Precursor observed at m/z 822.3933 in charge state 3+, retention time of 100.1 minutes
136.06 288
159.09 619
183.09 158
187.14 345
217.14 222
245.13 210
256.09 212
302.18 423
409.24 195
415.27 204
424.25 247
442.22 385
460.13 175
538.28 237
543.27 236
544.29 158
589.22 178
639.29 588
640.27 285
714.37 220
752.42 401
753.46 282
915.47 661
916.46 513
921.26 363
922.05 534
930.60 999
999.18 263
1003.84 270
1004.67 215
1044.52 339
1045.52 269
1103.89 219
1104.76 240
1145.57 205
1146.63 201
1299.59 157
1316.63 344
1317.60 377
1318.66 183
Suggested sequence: SVDSAFPFGLQGNTEYLTEFSR, probability 99%
Modifications: none
Molecular formula: C111H161N27O37
Theoretical neutral mass: 2464.1547 Da
Error: +1.4 ppm
Explained intensity: 52%
Bond coverage: 11 of 21
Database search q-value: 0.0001
Neutral mass: 2464.158 Da
Residues whose order the peaks leave open: S1-V2, S4-A5, F6-Q11, G12-N13, F20-R22
Peak assignments: 409.24 = y3, 538.28 = y4, 639.29 = y5, 752.42 = y6, 915.47 = y7, 1044.52 = y8, 1145.57 = y9, 1316.63 = y11, 1003.84 = y17++, 187.14 = b2, 302.18 = b3, 460.13 = b5, 245.13 = y2-NH3, 1299.59 = y11-NH3, 442.22 = b5-H2O, 589.22 = b6-H2O, 159.09 = a2, 136.06 = imm Y, 640.27 = y5 13C, 1045.52 = y8 13C

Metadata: The analysed material came from Mus musculus. Sample details: strain: TX1072 female embryonic stem cell line or derived clone; material: embryonic stem cell nuclear extract; extract: anti-FLAG immunoprecipitation, on-bead digest. Enzyme used for proteolysis: trypsin. MS2 spectra: HCD, acquired on Orbitrap Fusion. The fragment scans are low resolution (about ±0.5 m/z).